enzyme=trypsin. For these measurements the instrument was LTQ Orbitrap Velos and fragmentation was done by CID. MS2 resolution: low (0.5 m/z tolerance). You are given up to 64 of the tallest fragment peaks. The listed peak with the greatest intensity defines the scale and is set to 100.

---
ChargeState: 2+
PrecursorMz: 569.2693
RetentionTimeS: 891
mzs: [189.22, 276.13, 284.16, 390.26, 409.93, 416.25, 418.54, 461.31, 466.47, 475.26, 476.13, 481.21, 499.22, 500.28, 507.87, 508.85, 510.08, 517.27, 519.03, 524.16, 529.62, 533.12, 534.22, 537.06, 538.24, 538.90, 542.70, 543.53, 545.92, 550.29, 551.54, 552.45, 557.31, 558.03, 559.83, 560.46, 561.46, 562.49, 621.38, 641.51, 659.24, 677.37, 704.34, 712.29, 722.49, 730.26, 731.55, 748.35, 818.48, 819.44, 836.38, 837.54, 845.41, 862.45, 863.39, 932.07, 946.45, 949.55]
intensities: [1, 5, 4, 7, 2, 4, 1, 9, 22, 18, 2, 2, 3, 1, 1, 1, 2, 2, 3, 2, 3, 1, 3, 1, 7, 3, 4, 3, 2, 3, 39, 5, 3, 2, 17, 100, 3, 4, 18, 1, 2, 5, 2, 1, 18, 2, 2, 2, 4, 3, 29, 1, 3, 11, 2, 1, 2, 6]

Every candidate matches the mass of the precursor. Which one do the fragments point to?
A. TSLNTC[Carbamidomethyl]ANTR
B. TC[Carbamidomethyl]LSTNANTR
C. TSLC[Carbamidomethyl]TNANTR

A fits best.

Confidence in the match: high, 99%
Annotation:
276.13: y2
284.16: b3-18
390.26: y3
416.25: b4
461.31: y4
466.47: y8-18^2+
475.26: y8^2+
499.22: b5-18
517.27: b5
560.46: precursor-18^2+
621.38: y5
677.37: b6
722.49: y6
748.35: b7
818.48: y7-18
836.38: y7
837.54: y7 M+1
845.41: b8-17
862.45: b8
863.39: b8 M+1
949.55: y8